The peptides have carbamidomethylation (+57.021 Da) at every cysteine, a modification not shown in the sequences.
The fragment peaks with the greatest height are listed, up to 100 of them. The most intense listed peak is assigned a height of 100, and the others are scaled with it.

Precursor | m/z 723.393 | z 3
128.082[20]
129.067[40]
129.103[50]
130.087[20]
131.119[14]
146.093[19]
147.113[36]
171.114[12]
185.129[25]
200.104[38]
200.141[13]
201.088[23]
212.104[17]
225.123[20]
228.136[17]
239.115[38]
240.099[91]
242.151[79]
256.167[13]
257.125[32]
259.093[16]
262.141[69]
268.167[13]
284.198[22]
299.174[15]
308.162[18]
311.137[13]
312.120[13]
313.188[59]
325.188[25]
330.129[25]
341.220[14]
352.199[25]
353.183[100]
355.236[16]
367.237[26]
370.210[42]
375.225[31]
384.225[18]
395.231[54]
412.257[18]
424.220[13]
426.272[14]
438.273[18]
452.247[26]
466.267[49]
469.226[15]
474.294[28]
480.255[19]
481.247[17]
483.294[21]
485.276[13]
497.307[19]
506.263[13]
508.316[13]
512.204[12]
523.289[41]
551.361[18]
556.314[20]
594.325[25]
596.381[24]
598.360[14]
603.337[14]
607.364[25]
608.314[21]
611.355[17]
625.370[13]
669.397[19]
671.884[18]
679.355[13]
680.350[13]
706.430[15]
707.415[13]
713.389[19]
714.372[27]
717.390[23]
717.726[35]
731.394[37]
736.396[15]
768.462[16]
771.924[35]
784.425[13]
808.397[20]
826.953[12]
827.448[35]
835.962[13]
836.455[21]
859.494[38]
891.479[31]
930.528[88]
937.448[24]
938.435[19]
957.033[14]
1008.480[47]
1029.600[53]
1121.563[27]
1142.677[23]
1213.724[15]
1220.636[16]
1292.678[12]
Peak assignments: {"147.113": "y1+ +K", "262.141": "y2+ +D", "375.225": "y3+ +I", "474.294": "y4+ +V", "603.337": "y5+ +E", "731.394": "y6+ +Q", "859.494": "y7+ +K", "930.528": "y8+ +A", "1029.600": "y9+ +V", "1142.677": "y10+ +L", "1213.724": "y11+ +A", "607.364": "y11++", "671.884": "y12++ +E", "771.924": "y14++ +AE", "835.962": "y15++ +Q", "257.125": "b2+ +QQ", "370.210": "b3+ +L", "129.103": "y1-H2O+", "130.087": "y1-NH3+", "713.389": "y6-H2O+", "714.372": "y6-NH3+", "598.360": "y11-H2O++", "826.953": "y15-H2O++", "827.448": "y15-NH3++", "891.479": "y16-NH3++", "239.115": "b2-H2O+", "240.099": "b2-NH3+", "352.199": "b3-H2O+", "353.183": "b3-NH3+", "480.255": "b4-H2O+", "481.247": "b4-NH3+", "608.314": "b5-H2O+", "679.355": "b6-H2O+", "808.397": "b7-H2O+", "937.448": "b8-H2O+", "1008.480": "b9-H2O+", "1121.563": "b10-H2O+", "1220.636": "b11-H2O+", "717.390": "precursor-H2O+++", "171.114": "VA internal", "185.129": "AL internal", "200.104": "QA internal", "200.141": "AK internal", "201.088": "AE internal", "242.151": "QL internal", "259.093": "EE internal", "284.198": "ALV internal", "312.120": "AEE-H2O internal", "330.129": "AEE internal", "355.236": "ALVA internal", "485.276": "KQEV internal", "717.726": "precursor-H2O+++ M+1"}
Best candidate: QQLQQAEEALVAKQEVIDK
Estimated confidence: confident, 99%
PTMs: none | Chemical formula: C93H158N26O33 | Theoretical neutral mass: 2167.1485 Da | Explained intensity: 62% | Protein match: NF-kappa-B essential modulator (IKBKG, Q9Y6K9) | Order not shown by the fragments: A6-E7

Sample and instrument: The sample is from Homo sapiens. Peptides were produced with trypsin as the protease. The data were collected using HCD fragmentation.